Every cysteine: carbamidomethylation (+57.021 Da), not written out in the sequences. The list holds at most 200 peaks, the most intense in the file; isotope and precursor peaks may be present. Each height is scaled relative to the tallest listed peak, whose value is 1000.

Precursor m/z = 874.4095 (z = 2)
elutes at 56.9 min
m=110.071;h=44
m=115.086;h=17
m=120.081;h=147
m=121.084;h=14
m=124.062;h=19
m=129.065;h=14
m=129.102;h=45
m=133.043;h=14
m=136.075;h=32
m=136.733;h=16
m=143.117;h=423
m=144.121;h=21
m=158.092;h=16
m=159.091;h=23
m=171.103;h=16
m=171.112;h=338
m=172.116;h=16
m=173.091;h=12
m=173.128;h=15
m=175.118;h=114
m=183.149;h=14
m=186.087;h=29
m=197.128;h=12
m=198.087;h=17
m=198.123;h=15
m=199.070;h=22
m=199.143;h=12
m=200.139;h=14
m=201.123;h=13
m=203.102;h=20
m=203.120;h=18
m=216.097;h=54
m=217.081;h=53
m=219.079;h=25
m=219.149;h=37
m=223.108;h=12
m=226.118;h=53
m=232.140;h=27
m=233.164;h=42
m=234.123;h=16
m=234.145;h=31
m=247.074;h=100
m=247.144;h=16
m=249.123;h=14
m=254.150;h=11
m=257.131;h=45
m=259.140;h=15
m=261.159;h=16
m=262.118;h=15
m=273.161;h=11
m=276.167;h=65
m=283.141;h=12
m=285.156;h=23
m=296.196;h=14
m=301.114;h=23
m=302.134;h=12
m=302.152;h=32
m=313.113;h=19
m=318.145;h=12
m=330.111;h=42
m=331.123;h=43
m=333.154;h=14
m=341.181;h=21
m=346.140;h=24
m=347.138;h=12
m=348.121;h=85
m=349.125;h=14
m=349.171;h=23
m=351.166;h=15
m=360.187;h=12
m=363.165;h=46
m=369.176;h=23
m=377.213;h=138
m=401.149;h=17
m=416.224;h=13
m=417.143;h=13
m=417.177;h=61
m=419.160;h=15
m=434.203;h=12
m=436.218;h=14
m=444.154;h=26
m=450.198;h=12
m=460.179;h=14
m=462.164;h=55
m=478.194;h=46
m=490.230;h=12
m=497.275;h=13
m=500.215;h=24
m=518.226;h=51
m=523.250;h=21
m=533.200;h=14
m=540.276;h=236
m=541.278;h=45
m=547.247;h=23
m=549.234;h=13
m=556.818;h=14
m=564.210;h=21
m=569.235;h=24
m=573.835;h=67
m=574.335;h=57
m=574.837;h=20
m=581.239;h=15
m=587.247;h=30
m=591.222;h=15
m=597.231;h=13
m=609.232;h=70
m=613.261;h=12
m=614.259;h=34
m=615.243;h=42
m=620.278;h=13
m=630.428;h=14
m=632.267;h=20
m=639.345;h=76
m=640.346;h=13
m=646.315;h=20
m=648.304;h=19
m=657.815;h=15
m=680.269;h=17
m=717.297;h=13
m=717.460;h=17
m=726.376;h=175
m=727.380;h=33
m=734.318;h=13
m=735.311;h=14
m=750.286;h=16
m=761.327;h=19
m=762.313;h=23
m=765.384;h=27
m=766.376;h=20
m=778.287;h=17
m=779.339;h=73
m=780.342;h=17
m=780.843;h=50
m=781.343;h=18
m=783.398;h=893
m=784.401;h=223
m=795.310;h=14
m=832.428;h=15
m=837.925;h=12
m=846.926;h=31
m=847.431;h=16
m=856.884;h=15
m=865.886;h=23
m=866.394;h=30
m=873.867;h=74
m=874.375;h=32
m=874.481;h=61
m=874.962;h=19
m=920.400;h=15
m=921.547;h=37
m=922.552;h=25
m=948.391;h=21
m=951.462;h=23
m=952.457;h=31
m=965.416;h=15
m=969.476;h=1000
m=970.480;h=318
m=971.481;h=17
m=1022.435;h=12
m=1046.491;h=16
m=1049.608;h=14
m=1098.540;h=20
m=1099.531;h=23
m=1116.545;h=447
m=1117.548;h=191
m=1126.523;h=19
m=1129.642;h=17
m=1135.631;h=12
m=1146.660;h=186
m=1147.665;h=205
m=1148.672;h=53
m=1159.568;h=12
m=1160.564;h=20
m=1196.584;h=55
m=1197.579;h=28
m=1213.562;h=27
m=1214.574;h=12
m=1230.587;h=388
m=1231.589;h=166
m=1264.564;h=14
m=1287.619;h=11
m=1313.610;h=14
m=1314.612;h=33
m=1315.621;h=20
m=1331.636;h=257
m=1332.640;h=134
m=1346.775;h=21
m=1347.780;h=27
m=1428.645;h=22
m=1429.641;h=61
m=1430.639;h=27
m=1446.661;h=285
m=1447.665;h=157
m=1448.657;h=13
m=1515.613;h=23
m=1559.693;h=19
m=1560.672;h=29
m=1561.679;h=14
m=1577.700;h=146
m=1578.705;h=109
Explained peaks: 120.081 immonium F, 121.084 immonium F iso1, 136.075 immonium Y, 143.117 a2, 144.121 a2 iso1, 158.092 y1-17, 159.091 immonium W, 171.112 b2, 172.116 b2 iso1, 175.118 y1, 198.087 int. TN-18, 199.070 int. DT-18, 203.102 int. TT, 216.097 int. TN, 217.081 int. DT, 219.079 int. MD-28, 234.123 int. NF-28, 247.074 int. MD, 259.140 y2-17, 262.118 int. NF, 276.167 y2, 302.152 b3, 313.113 int. DTN-18, 330.111 int. MDT-18, 331.123 int. DTN, 346.140 int. VMD, 348.121 int. MDT, 349.125 int. MDT iso1, 360.187 y3-17, 363.165 int. TNF, 377.213 y3, 417.177 b4, 462.164 int. MDTN, 478.194 int. DTNF, 490.230 a5, 500.215 b5-18, 518.226 b5, 523.250 y4-17, 540.276 y4, 541.278 y4 iso1, 614.259 b6-18, 615.243 b6-17, 632.267 b6, 639.345 y5, 640.346 y5 iso1, 726.376 y6, 727.380 y6 iso1, 761.327 b7-18, 762.313 b7-17, 765.384 y7-18, 766.376 y7-17, 779.339 b7, 780.342 b7 iso1, 780.843 y13-17(2+), 781.343 y13-17(2+) iso1, 783.398 y7, 784.401 y7 iso1, 865.886 prec-17(2+), 866.394 prec-17(2+) iso1, 948.391 b8-17, 951.462 y8-18, 952.457 y8-17, 965.416 b8, 969.476 y8, 970.480 y8 iso1, 971.481 y8 iso2, 1022.435 b9, 1098.540 y9-18, 1116.545 y9, 1117.548 y9 iso1, 1213.562 y10-17, 1214.574 y10-17 iso1, 1230.587 y10, 1231.589 y10 iso1, 1314.612 y11-17, 1315.621 y11-17 iso1, 1331.636 y11, 1332.640 y11 iso1, 1428.645 y12-18, 1429.641 y12-17, 1430.639 y12-17 iso1, 1446.661 y12, 1447.665 y12 iso1, 1448.657 y12 iso2, 1559.693 y13-18, 1560.672 y13-17, 1561.679 y13-17 iso1, 1577.700 y13, 1578.705 y13 iso1
Proposed sequence: AVMDTNFWGSVYTTR
Assignment confidence: 99%
Molecular formula: C78H114N20O24S
Monoisotopic mass: 1746.8036 Da
Precursor error: +0.5 ppm
Share of listed intensity explained: 75%
Bonds covered: 13 of 14

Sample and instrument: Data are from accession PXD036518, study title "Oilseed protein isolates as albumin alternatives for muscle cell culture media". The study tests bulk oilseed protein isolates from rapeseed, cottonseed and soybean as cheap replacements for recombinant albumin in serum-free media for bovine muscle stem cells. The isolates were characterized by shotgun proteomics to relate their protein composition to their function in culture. The sample: organism: Brassica napus; material: rapeseed protein isolate; extract: alkaline extraction, acid precipitation, soluble at pH 7.2, ultrafiltration 3 kDa. The proteins were cleaved with trypsin. Spectra were recorded on Orbitrap Exploris 480 using HCD fragmentation.